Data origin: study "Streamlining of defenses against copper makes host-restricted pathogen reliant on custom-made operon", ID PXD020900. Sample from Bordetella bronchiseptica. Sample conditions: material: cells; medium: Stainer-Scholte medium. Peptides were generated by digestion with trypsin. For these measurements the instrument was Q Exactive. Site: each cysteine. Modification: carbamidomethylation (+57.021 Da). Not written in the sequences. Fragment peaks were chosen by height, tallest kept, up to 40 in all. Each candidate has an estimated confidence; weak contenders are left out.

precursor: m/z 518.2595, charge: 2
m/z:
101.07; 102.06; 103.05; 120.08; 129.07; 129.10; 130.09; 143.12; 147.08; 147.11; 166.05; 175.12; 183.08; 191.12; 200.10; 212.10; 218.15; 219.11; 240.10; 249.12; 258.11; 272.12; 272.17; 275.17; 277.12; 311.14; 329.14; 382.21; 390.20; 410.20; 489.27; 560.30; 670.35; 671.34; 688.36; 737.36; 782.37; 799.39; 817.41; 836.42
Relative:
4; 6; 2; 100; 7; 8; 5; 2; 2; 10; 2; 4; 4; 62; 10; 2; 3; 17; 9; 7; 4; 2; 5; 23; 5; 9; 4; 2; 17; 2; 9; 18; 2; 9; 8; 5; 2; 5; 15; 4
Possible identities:
1. AFEQAVDGAK (0.99)
Chemical formula: C45H70N12O16
Monoisotopic mass: 1034.5033 Da
Bonds covered: 8 of 9
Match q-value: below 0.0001
Source protein: Trigger factor (tig, Q7WK84)
Location: 74-83
Neutral mass: 1034.504 Da
Annotation: 147.11 -> y1, 218.15 -> y2, 275.17 -> y3, 390.20 -> y4, 489.27 -> y5, 560.30 -> y6, 688.36 -> y7, 817.41 -> y8, 219.11 -> b2, 129.10 -> y1-H2O, 130.09 -> y1-NH3, 670.35 -> y7-H2O, 671.34 -> y7-NH3, 799.39 -> y8-H2O, 191.12 -> a2, 129.07 -> internal-GA, 200.10 -> internal-QA, 240.10 -> internal-EQ-H2O, 249.12 -> internal-FE-CO, 258.11 -> internal-EQ, 272.12 -> internal-VDG, 277.12 -> internal-FE, 311.14 -> internal-EQA-H2O, 329.14 -> internal-EQA, 101.07 -> imm(Q), 102.06 -> imm(E), 120.08 -> imm(F)